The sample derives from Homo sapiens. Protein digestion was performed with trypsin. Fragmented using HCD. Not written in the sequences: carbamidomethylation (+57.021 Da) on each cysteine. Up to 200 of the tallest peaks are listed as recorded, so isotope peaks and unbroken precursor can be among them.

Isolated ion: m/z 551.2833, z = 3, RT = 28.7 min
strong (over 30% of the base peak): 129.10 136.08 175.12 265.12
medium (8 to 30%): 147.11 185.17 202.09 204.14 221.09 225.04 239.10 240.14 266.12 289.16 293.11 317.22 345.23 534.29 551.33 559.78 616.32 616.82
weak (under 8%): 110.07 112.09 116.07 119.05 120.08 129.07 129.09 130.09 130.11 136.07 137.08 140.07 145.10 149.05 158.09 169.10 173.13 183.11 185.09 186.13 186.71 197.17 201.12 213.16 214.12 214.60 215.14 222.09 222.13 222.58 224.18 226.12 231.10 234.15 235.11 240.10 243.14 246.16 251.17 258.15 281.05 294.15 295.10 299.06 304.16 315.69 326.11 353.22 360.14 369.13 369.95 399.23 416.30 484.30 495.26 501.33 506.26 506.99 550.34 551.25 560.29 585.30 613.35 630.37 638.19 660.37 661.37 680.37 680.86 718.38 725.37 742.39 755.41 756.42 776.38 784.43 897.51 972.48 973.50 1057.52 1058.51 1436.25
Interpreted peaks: 136.08 Y immonium, 265.12 a2, 175.12 y1, 616.32 y10++, 293.11 b2, 616.82 y10++ 13C, 345.23 y3, 559.78 y9++, 534.29 b4, 266.12 a2 13C, 137.08 Y immonium 13C, 246.16 y2, 742.39 y6-NH3, 495.26 y8++, 315.69 y5++, 680.37 y11++, 630.37 y5, 158.09 y1-NH3, 972.48 y8-NH3, 501.33 y4, 484.30 y4-NH3, 360.14 int ETE, 251.17 y4++, 112.09 R-NH3 immonium
Assignment: YEKLETEEERVAR
Confidence in the match: 99%
Other candidates: none found
Formula: C70H114N20O26 | Share of listed intensity explained: 39% | Bonds covered: 9 of 12 | Measured neutral mass: 1650.828 Da | Order taken from the database: Y1-E2, T6-E8